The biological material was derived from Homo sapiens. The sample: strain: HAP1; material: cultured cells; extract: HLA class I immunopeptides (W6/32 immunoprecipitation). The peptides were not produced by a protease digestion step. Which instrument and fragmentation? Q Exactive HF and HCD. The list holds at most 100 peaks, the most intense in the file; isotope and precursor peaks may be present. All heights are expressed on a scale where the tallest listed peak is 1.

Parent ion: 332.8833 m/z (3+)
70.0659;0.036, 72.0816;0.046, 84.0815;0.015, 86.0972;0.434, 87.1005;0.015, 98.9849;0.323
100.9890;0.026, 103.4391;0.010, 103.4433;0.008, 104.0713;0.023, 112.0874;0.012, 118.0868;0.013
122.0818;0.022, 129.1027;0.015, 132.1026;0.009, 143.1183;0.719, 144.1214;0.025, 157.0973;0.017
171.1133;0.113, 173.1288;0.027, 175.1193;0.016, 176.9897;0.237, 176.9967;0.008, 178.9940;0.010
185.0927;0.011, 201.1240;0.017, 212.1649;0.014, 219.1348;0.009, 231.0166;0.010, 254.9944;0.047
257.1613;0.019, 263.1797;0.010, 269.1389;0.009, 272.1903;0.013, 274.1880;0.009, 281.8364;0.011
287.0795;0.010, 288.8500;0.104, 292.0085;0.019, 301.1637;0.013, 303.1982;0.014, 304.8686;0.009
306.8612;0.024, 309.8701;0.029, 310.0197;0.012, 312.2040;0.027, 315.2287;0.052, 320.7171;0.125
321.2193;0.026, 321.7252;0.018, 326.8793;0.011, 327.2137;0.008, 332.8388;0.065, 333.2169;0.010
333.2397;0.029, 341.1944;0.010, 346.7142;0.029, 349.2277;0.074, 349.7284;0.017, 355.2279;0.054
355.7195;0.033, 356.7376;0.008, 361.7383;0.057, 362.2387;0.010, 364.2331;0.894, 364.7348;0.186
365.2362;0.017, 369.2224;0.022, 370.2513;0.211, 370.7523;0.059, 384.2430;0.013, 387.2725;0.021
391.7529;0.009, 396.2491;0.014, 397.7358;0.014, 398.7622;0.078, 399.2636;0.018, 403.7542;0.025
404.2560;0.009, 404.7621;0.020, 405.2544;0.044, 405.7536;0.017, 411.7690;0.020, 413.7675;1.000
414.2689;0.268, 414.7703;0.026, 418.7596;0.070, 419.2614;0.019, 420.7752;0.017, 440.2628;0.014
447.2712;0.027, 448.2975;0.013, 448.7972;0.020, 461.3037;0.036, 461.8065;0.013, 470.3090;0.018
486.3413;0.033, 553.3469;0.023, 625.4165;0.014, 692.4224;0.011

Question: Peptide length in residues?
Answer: Residue count: 9.

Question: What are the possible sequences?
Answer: GLSPRVIRV, 0.99

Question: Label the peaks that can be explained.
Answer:
m/z 413.7675: y7^2
m/z 143.1183: a2
m/z 86.0972: immonium L/I
m/z 414.2689: y7^2+i
m/z 370.2513: y6^2
m/z 171.1133: b2
m/z 370.7523: y6^2+i
m/z 361.7383: y6-NH3^2
m/z 72.0816: immonium V
m/z 405.2544: y7-NH3^2
m/z 70.0659: immonium P
m/z 461.3037: y8-H2O^2
m/z 486.3413: y4
m/z 173.1288: int. LS-CO
m/z 414.7703: y7^2+2i
m/z 144.1214: a2+i
m/z 387.2725: y3
m/z 257.1613: y2-NH3
m/z 470.3090: y8^2
m/z 321.7252: y5^2
m/z 201.1240: int. LS
m/z 157.0973: int. SP-CO
m/z 405.7536: y7-NH3^2+i
m/z 87.1005: immonium L/I+i
m/z 625.4165: y5-NH3
m/z 440.2628: int. SPRV
m/z 461.8065: y8-H2O^2+i
m/z 118.0868: y1
m/z 112.0874: immonium R-NH3
m/z 326.8793: precursor-H2O^3
m/z 185.0927: int. SP
m/z 362.2387: y6-NH3^2+i
m/z 341.1944: int. SPR
m/z 274.1880: y2
m/z 327.2137: precursor-H2O^3+i

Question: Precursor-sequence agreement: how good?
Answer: The m/z calculates to 332.8819, so the error is +4.1 ppm.

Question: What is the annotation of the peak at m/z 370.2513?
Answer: The signal at m/z 370.2513 is annotated y6^2: the last 6 residues (PRVIRV), charge 2+.